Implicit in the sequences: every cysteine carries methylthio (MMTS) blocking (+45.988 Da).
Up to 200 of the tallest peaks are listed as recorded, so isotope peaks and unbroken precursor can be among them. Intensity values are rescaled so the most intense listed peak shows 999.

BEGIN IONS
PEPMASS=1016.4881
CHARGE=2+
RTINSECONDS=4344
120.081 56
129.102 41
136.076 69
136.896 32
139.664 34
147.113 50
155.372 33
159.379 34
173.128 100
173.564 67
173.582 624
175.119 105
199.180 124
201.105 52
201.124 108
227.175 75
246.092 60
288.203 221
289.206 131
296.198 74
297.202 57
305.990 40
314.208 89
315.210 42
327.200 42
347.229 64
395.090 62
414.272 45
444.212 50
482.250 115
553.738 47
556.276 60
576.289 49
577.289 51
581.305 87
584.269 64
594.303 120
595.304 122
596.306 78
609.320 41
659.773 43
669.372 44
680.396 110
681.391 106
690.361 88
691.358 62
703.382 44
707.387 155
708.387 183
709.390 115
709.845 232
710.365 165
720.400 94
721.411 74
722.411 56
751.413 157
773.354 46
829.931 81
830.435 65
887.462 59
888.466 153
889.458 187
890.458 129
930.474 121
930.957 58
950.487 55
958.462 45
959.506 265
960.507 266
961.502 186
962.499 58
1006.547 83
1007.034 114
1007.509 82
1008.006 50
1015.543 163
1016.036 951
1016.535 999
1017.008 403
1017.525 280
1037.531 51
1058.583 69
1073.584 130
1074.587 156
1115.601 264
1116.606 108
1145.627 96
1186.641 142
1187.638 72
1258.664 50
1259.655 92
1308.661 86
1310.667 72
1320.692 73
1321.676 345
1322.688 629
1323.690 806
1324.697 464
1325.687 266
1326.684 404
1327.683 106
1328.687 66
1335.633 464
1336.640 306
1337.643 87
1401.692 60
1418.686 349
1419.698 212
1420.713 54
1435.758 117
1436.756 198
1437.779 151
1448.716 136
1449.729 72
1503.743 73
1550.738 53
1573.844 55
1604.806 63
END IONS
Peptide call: GDSGGPLLCAGVAHGIVSYGR
ID confidence: 99%
Molecular formula: C86H138N26O27S2 | Monoisotopic mass: 2030.9666 Da | Mass error: -2.4 ppm | Backbone bonds with an ion: 13 of 20 | Observed mass: 2030.962 Da
Matched peaks: 136.076 Imm-Y, 175.119 y1, 556.276 a7, 581.305 y5, 584.269 b7, 751.413 y7, 829.931 y16²⁺, 830.435 y16²⁺ iso1, 888.466 y8, 930.474 y19²⁺, 959.506 y9, 960.507 y9 iso1, 961.502 y9 iso2, 962.499 y9 iso3, 1058.583 y10, 1115.601 y11, 1116.606 y11 iso1, 1186.641 y12, 1187.638 y12 iso1, 1335.633 y13, 1336.640 y13 iso1, 1337.643 y13 iso2, 1448.716 y14, 1449.729 y14 iso1, 1550.738 b17

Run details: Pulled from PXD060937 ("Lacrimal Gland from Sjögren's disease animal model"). Source species: Mus musculus. Experimental condition: material: lacrimal gland; strain: BALB/c; health: healthy control; time: 38 weeks of age; extract: urea lysate, S-Trap tryptic digest. Proteolytic enzyme: trypsin. The measurements used Orbitrap Fusion ETD as the mass spectrometer and HCD for fragmentation.